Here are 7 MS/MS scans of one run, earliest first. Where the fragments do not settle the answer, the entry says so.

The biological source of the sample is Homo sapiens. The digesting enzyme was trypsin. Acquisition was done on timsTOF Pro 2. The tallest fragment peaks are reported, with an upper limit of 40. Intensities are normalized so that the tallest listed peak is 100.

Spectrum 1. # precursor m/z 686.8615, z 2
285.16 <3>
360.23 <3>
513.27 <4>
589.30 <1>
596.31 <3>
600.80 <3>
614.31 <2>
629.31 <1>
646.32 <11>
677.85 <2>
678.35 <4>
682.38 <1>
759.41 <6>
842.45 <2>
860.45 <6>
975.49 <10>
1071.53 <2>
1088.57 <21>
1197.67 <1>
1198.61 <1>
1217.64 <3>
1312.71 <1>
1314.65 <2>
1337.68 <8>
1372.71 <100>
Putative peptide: K(+27.99)QLDTLGNDKGR (85%)
Calculated mass: 1371.7106 Da; Matched intensity: 91%; Neutral mass: 1371.708 Da
Ion assignments:
285.16 <3> [b2]
360.23 <3> [y3]
513.27 <4> [b4]
589.30 <1> [y5]
596.31 <3> [b5-H2O]
600.80 <3> [?]
614.31 <2> [b5]
629.31 <1> [y6-NH3]
646.32 <11> [y6]
677.85 <2> [prec-H2O^2]
678.35 <4> [prec-NH3^2]
682.38 <1> [?]
759.41 <6> [y7]
842.45 <2> [y8-H2O]
860.45 <6> [y8]
975.49 <10> [y9]
1071.53 <2> [y10-NH3]
1088.57 <21> [y10]
1197.67 <1> [?]
1198.61 <1> [b11]
1217.64 <3> [?]
1312.71 <1> [?]
1314.65 <2> [?]
1337.68 <8> [?]
1372.71 <100> [prec]

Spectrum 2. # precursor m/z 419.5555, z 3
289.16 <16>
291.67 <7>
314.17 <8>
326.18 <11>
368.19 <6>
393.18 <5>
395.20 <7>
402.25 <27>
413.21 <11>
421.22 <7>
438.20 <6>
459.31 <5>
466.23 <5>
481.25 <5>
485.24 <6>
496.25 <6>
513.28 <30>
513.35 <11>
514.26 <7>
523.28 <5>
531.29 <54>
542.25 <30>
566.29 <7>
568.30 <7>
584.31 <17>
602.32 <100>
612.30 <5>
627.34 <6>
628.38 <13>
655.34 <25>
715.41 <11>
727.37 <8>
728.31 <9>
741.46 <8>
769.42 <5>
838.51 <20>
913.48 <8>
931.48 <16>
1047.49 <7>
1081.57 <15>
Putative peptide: NT(-18.01)KSEIAELNR (80%) / NTKS(-18.01)EIAELNR (10%)
The site of the modification is ambiguous.
Neutral mass: 1255.645 Da
Ion assignments (best match):
289.16 <16> [y2]
291.67 <7> [?]
314.17 <8> [?]
326.18 <11> [b3]
368.19 <6> [?]
393.18 <5> [?]
395.20 <7> [b4-H2O]
402.25 <27> [y3]
413.21 <11> [b4]
421.22 <7> [?]
438.20 <6> [?]
459.31 <5> [?]
466.23 <5> [?]
481.25 <5> [?]
485.24 <6> [?]
496.25 <6> [?]
513.28 <30> [y4-H2O]
513.35 <11> [?]
514.26 <7> [y4-NH3]
523.28 <5> [?]
531.29 <54> [y4]
542.25 <30> [b5]
566.29 <7> [?]
568.30 <7> [?]
584.31 <17> [y5-H2O]
602.32 <100> [y5]
612.30 <5> [?]
627.34 <6> [?]
628.38 <13> [?]
655.34 <25> [b6]
715.41 <11> [y6]
727.37 <8> [?]
728.31 <9> [?]
741.46 <8> [?]
769.42 <5> [?]
838.51 <20> [?]
913.48 <8> [y8-H2O]
931.48 <16> [y8]
1047.49 <7> [?]
1081.57 <15> [?]

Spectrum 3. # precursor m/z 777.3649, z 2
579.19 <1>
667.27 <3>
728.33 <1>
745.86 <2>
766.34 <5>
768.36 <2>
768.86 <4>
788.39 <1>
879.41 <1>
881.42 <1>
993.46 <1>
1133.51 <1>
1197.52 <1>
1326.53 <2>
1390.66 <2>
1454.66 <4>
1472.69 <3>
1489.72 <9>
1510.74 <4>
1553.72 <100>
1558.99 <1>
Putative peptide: VKEGM(+15.99)NIVEAM(+31.99)ER (40%)
Neutral mass: 1552.715 Da
Ion assignments:
579.19 <1> [?]
667.27 <3> [y5]
728.33 <1> [?]
745.86 <2> [?]
766.34 <5> [y6]
768.36 <2> [prec-H2O^2]
768.86 <4> [prec-NH3^2]
788.39 <1> [b7]
879.41 <1> [y7]
881.42 <1> [?]
993.46 <1> [y8]
1133.51 <1> [?]
1197.52 <1> [y10]
1326.53 <2> [?]
1390.66 <2> [y12-CH4SO]
1454.66 <4> [y12]
1472.69 <3> [?]
1489.72 <9> [?]
1510.74 <4> [?]
1553.72 <100> [prec]
1558.99 <1> [?]

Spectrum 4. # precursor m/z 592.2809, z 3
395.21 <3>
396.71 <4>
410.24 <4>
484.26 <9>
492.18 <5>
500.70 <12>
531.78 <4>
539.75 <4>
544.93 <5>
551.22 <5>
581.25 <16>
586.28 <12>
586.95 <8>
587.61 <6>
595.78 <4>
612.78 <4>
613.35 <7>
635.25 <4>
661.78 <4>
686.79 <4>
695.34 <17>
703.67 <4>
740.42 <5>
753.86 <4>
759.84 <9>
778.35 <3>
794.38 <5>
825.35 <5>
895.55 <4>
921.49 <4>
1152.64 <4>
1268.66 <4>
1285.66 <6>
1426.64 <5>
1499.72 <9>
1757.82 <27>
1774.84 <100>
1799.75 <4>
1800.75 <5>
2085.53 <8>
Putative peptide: AADKLIQNLDANHDGR with an aluminium ion in place of three protons (+23.958 Da); the site is not settled (25%)
Neutral mass: 1773.821 Da
Ion assignments:
395.21 <3> [?]
396.71 <4> [?]
410.24 <4> [?]
484.26 <9> [?]
492.18 <5> [?]
500.70 <12> [?]
531.78 <4> [?]
539.75 <4> [?]
544.93 <5> [y14^3]
551.22 <5> [?]
581.25 <16> [?]
586.28 <12> [prec-H2O^3]
586.95 <8> [?]
587.61 <6> [?]
595.78 <4> [?]
612.78 <4> [?]
613.35 <7> [?]
635.25 <4> [?]
661.78 <4> [?]
686.79 <4> [?]
695.34 <17> [y12^2]
703.67 <4> [?]
740.42 <5> [b7]
753.86 <4> [?]
759.84 <9> [?]
778.35 <3> [?]
794.38 <5> [?]
825.35 <5> [?]
895.55 <4> [?]
921.49 <4> [?]
1152.64 <4> [?]
1268.66 <4> [?]
1285.66 <6> [?]
1426.64 <5> [?]
1499.72 <9> [y13-H2O]
1757.82 <27> [?]
1774.84 <100> [prec]
1799.75 <4> [?]
1800.75 <5> [?]
2085.53 <8> [?]

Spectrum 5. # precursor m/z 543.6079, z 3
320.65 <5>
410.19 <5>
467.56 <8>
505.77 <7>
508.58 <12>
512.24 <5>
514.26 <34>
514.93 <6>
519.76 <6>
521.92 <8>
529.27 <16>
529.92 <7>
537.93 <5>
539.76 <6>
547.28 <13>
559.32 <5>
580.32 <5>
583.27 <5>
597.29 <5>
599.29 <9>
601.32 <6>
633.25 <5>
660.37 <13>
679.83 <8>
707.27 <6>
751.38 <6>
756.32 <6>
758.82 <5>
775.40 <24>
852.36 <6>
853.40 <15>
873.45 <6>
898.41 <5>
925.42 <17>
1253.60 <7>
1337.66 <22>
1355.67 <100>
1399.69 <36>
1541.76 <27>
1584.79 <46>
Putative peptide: TKPYIQVDIGGGQTK and an aluminium ion in place of three protons (+23.958 Da), position not fixed by the fragments (40%)
Neutral mass: 1627.802 Da
Ion assignments:
320.65 <5> [?]
410.19 <5> [?]
467.56 <8> [?]
505.77 <7> [?]
508.58 <12> [?]
512.24 <5> [?]
514.26 <34> [?]
514.93 <6> [?]
519.76 <6> [?]
521.92 <8> [?]
529.27 <16> [y6-H2O]
529.92 <7> [?]
537.93 <5> [prec-NH3^3]
539.76 <6> [?]
547.28 <13> [y6]
559.32 <5> [?]
580.32 <5> [?]
583.27 <5> [?]
597.29 <5> [?]
599.29 <9> [?]
601.32 <6> [?]
633.25 <5> [?]
660.37 <13> [y7]
679.83 <8> [?]
707.27 <6> [?]
751.38 <6> [?]
756.32 <6> [?]
758.82 <5> [?]
775.40 <24> [?]
852.36 <6> [?]
853.40 <15> [?]
873.45 <6> [?]
898.41 <5> [y9]
925.42 <17> [?]
1253.60 <7> [b12]
1337.66 <22> [?]
1355.67 <100> [?]
1399.69 <36> [y13]
1541.76 <27> [?]
1584.79 <46> [?]

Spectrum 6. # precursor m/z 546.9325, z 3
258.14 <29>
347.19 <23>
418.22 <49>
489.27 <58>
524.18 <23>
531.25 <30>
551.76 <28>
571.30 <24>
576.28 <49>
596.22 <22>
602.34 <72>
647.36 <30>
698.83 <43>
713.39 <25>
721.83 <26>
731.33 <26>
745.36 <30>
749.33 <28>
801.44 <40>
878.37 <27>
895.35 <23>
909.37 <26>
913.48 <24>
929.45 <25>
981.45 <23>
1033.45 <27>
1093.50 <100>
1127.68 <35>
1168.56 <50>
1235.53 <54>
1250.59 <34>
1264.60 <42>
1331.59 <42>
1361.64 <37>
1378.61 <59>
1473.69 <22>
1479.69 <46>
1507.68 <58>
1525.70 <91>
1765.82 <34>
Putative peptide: IEDLSQQAQLAAAEK + an aluminium ion in place of three protons (+23.958 Da) (site open) (90%)
Neutral mass: 1637.776 Da
Ion assignments:
258.14 <29> [y2-H2O]
347.19 <23> [y3]
418.22 <49> [y4]
489.27 <58> [y5]
524.18 <23> [?]
531.25 <30> [?]
551.76 <28> [?]
571.30 <24> [?]
576.28 <49> [?]
596.22 <22> [?]
602.34 <72> [y6]
647.36 <30> [?]
698.83 <43> [y13^2]
713.39 <25> [y7-NH3]
721.83 <26> [?]
731.33 <26> [?]
745.36 <30> [?]
749.33 <28> [?]
801.44 <40> [y8]
878.37 <27> [?]
895.35 <23> [?]
909.37 <26> [b8]
913.48 <24> [?]
929.45 <25> [?]
981.45 <23> [?]
1033.45 <27> [?]
1093.50 <100> [?]
1127.68 <35> [?]
1168.56 <50> [?]
1235.53 <54> [?]
1250.59 <34> [?]
1264.60 <42> [?]
1331.59 <42> [?]
1361.64 <37> [?]
1378.61 <59> [y13-H2O]
1473.69 <22> [?]
1479.69 <46> [?]
1507.68 <58> [y14-H2O]
1525.70 <91> [y14]
1765.82 <34> [?]

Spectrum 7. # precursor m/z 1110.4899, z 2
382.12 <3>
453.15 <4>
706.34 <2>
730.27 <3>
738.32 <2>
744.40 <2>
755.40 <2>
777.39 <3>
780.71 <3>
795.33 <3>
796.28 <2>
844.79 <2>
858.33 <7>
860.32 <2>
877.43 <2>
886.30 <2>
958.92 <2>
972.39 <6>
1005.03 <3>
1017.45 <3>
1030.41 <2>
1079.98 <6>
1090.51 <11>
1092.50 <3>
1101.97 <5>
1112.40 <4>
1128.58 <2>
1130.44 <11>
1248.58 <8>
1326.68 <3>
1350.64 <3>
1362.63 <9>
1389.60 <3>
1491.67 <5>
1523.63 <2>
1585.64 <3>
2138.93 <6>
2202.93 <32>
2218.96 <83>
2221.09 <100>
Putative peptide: ASMM(+31.99)YLENGTPDTAAM(+15.99)ALER (25%) / ASM(+31.99)MYLENGTPDTAAM(+15.99)ALER (15%)
The site of the modification is ambiguous.
Neutral mass: 2218.965 Da
Ion assignments (best match):
382.12 <3> [?]
453.15 <4> [b4]
706.34 <2> [y6]
730.27 <3> [?]
738.32 <2> [?]
744.40 <2> [?]
755.40 <2> [?]
777.39 <3> [y7]
780.71 <3> [?]
795.33 <3> [?]
796.28 <2> [?]
844.79 <2> [?]
858.33 <7> [b7]
860.32 <2> [?]
877.43 <2> [?]
886.30 <2> [?]
958.92 <2> [?]
972.39 <6> [b8]
1005.03 <3> [?]
1017.45 <3> [?]
1030.41 <2> [?]
1079.98 <6> [?]
1090.51 <11> [y10]
1092.50 <3> [?]
1101.97 <5> [prec-NH3^2]
1112.40 <4> [?]
1128.58 <2> [?]
1130.44 <11> [b10]
1248.58 <8> [y12]
1326.68 <3> [?]
1350.64 <3> [?]
1362.63 <9> [y13]
1389.60 <3> [?]
1491.67 <5> [y14]
1523.63 <2> [?]
1585.64 <3> [b15]
2138.93 <6> [?]
2202.93 <32> [?]
2218.96 <83> [?]
2221.09 <100> [?]